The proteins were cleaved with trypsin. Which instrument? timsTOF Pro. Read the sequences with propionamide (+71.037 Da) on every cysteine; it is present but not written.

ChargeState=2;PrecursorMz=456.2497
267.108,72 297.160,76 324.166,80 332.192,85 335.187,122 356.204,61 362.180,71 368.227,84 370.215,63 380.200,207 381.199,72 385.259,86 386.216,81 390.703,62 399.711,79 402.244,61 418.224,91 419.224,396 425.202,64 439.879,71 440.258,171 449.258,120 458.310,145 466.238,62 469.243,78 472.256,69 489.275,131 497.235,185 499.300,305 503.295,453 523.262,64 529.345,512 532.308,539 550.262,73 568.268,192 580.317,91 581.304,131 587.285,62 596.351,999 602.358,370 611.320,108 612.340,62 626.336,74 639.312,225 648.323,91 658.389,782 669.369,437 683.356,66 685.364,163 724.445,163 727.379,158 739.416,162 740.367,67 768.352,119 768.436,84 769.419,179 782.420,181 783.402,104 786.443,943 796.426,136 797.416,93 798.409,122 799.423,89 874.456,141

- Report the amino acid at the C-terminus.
  K, lysine.

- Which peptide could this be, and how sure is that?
  LEHLSGAGK
Est. probability: 98%

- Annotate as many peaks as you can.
  332.192 (y4), 419.224 (y5), 532.308 (y6), 669.369 (y7), 335.187 (y7²⁺), 798.409 (y8), 399.711 (y8²⁺), 390.703 (y8-H2O²⁺), 362.180 (b3-H2O)